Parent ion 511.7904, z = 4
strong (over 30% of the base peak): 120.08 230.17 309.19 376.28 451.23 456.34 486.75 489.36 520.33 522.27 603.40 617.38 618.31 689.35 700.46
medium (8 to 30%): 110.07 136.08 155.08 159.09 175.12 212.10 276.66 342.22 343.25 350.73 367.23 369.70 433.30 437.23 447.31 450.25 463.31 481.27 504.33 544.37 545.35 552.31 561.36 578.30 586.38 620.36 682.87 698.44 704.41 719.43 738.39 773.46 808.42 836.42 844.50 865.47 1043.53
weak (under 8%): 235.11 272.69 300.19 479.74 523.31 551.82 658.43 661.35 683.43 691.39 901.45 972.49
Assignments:
| m/z | ion |
|---|---|
| 110.07 | imm(H) |
| 136.08 | imm(Y) |
| 155.08 | int(PG) |
| 159.09 | imm(W) |
| 230.17 | whole tag |
| 235.11 | int(YA) |
| 276.66 | b(3)++ |
| 300.19 | y(4)-H2O++ |
| 309.19 | y(4)++ |
| 367.23 | b(1) |
| 369.70 | b(4)++ |
| 376.28 | y(1) |
| 451.23 | b(5)++ |
| 463.31 | y(2) |
| 481.27 | b(2) |
| 486.75 | b(6)++ |
| 520.33 | y(3) |
| 522.27 | b(7)++ |
| 552.31 | b(3) |
| 617.38 | y(4) |
| 704.41 | y(5) |
| 738.39 | b(4) |
| 901.45 | b(5) |
| 972.49 | b(6) |
| 1043.53 | b(7) |
Best hit: (tmt)-HNAWYAALALSPGSK(tmt)
Confidence: 0.99
Runners-up: -
Elemental formula: C89[13C]8H148N22[15N]2O24
Calculated mass: 2043.1307 Da
Intensity explained: 49%
Bonds covered: 12 of 14
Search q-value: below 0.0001
Protein match: Probable D-lactate dehydrogenase, mitochondrial (Ldhd, Q7TNG8)
Position in protein: 348-362
Taxon: Mus musculus
Neutral mass: 2043.132 Da
Likely interfering peptide: (tmt)-TLTIDAIQFQR [z=3] - y(1) 175.12, y(3) 450.25, b(3) 545.35, y(4) 578.30, b(4) 658.43, y(5) 691.39, b(5) 773.46, b(6) 844.50

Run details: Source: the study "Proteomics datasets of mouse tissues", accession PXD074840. Taxonomy: Mus musculus. Recorded for this sample: strain: C57BL/6N; sex: male and female mixed in TMT set. Proteins were proteolysed with trypsin. Spectra were recorded on Orbitrap Exploris 240 using HCD fragmentation.